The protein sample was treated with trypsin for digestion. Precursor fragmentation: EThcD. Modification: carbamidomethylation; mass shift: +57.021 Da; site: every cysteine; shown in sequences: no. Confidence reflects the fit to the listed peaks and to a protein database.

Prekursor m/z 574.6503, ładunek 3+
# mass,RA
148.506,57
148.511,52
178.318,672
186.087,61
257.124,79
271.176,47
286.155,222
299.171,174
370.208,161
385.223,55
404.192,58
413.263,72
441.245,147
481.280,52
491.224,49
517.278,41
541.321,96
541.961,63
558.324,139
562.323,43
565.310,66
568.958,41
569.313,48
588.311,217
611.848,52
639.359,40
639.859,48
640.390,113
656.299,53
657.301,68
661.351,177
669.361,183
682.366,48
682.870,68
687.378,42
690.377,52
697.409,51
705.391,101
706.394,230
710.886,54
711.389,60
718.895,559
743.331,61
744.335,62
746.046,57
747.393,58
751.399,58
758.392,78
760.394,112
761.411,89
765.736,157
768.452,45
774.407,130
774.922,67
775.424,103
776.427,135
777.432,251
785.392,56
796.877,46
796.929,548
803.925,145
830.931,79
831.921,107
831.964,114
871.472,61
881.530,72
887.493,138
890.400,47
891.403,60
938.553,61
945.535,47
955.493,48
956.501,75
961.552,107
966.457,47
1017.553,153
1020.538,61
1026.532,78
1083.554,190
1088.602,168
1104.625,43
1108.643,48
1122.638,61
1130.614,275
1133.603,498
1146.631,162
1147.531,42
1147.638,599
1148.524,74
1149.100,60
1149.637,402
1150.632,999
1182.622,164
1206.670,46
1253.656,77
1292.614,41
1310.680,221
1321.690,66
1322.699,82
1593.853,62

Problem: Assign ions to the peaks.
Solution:
y13: 1108.643
y15^2: 611.848
y16^2: 669.361
y17^2: 718.895
z4: 413.263
z6: 541.321
z7: 640.390
z8: 697.409
z15: 1206.670
z16: 1321.690
z16^2: 661.351
z17^2: 710.886
z18^2: 803.925
b2: 286.155
b3: 385.223
c4: 517.278
c11: 1026.532
c12: 1083.554
c13: 1182.622
c14: 1253.656
c15: 1310.680
c18^2: 796.929
z16+H: 1322.699
b17-NH3^2: 751.399
z17^2 isotope: 711.389

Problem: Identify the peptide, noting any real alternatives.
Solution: VWVDGGAGGLPGVAGKPGK (0.99)
Likely also present: NALAAFPINSK (2+), giving b2 186.087, b3 299.171, b4 370.208, b5 441.245, y5 558.324, b6 588.311, y6 705.391, y7 776.427